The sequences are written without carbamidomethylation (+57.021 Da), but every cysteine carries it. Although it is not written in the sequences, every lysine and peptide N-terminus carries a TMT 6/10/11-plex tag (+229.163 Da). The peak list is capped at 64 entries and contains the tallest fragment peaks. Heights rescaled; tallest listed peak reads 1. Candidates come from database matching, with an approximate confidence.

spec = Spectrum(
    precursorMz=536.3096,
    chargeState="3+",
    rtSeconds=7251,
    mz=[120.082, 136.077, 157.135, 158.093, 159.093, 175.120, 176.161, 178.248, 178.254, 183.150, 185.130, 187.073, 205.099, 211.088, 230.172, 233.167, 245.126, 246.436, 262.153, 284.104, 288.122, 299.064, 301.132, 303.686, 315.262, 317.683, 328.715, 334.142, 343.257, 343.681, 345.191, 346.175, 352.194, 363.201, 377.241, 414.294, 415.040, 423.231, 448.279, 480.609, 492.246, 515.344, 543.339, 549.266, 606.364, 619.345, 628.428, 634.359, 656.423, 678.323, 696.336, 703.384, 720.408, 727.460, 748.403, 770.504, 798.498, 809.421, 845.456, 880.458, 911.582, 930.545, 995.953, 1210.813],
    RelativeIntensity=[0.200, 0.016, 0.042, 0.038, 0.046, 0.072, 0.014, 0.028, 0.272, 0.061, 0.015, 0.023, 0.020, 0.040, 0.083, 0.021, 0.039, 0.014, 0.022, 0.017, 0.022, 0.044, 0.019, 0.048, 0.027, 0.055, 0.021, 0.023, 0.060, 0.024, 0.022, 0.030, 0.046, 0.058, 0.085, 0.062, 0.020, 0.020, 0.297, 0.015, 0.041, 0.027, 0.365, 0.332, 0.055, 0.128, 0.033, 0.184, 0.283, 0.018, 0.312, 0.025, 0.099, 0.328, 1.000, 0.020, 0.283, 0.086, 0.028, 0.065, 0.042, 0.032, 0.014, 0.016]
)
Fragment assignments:
y1 +R 175.12
y2 +S 262.15
y3 +T 363.20
y4 +E 492.25
y5 +G 549.27
y6 +F 696.34
y7 +L 809.42
y8 +A 880.46
b1 +I 343.26
b2 +A 414.29
b3 +E 543.34
b4 +I 656.42
b5 +A 727.46
b6 +A 798.50
b7 +L 911.58
y1-17 158.09
y2-17 245.13
y3-18 345.19
y3-17 346.18
y6-18 678.32
a1 315.26
a3 515.34
a4 628.43
a6 770.50
internal IA-28 157.14
internal IA 185.13
internal GE 187.07
internal FG 205.10
internal GET 288.12
internal FGE 334.14
immonium F 120.08
whole tag 230.17
Candidates, best first:
1. IAEIAALFGETSR - almost certain
Formula: C69[13C]4H120N17[15N]O22; Mass error: +8.7 ppm; Intensity explained: 52%; Bond coverage: 12 of 12; From protein: Putative transcriptional regulator, ArsR family (Dhaf_1616, B8FPD9); Location: 12-24; Species: Desulfitobacterium hafniense; Neutral mass: 1605.907 Da; Termini: one end was not made by the enzyme; Order not fixed by the main ion series: none

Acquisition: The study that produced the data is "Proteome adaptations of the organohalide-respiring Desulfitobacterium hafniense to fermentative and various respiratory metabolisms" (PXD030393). The sample analysed here came from Desulfitobacterium hafniense DCB-2. Sample details: strain: DCB-2; material: cells; extract: OFF-Gel peptide fraction; fraction: 02. Digested with trypsin. The instrument in this experiment was Orbitrap Fusion Lumos; ions were fragmented by HCD.